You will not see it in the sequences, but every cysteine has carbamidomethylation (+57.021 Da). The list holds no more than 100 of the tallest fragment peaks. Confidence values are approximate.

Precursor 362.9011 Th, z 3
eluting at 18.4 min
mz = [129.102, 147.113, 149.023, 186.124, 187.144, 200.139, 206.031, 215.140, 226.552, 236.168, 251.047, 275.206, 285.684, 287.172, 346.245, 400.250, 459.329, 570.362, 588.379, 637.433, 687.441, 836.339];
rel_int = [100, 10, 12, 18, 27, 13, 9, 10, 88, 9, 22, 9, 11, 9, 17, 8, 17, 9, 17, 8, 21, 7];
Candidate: GKTIVELAKK (confidence 99%)
Monoisotopic mass: 1085.6808 Da | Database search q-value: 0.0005 | Organism: Fervidobacterium changbaicum | Residues the ladder does not order: G1-K2
Annotation: 129.102 (y1-H2O), 687.441 (y6), 186.124 (b2), 346.245 (y3), 459.329 (y4), 588.379 (y5), 285.684 (y5-H2O++), 147.113 (y1), 570.362 (y5-H2O), 275.206 (y2), 287.172 (b3), 400.250 (b4)

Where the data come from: The sample was taken from Fervidobacterium changbaicum. Conditions of this sample: strain: CBS-1; genome: CP026721. The enzyme used for digestion was trypsin. Instrument: Orbitrap Exploris 480.